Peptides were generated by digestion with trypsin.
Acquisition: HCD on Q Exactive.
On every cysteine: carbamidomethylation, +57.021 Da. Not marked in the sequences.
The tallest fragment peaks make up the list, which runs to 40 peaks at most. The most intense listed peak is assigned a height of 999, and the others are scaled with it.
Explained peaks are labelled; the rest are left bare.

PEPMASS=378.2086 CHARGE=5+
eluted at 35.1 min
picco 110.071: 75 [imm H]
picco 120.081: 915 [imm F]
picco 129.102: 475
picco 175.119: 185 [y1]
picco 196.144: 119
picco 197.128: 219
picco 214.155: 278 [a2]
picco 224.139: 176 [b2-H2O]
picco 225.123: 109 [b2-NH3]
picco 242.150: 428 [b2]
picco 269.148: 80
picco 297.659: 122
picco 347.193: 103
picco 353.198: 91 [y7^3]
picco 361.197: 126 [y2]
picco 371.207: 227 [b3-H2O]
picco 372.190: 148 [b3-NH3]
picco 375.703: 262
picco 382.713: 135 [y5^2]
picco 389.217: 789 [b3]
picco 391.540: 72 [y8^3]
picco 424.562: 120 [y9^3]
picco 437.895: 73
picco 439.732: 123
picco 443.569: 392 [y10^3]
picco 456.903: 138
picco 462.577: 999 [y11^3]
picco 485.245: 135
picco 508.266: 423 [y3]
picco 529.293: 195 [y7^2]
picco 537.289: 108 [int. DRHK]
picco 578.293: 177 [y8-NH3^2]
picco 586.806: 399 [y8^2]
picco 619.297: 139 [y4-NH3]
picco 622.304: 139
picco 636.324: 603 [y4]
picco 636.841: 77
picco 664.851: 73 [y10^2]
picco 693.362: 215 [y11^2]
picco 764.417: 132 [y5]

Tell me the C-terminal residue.
R = arginine.

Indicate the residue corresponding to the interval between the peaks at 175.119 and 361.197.
Here the gap is 186.078, a match for tryptophan (W) with its residue mass of 186.079.

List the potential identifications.
* QLFLGGVDRHKQFWR (prob. 99%)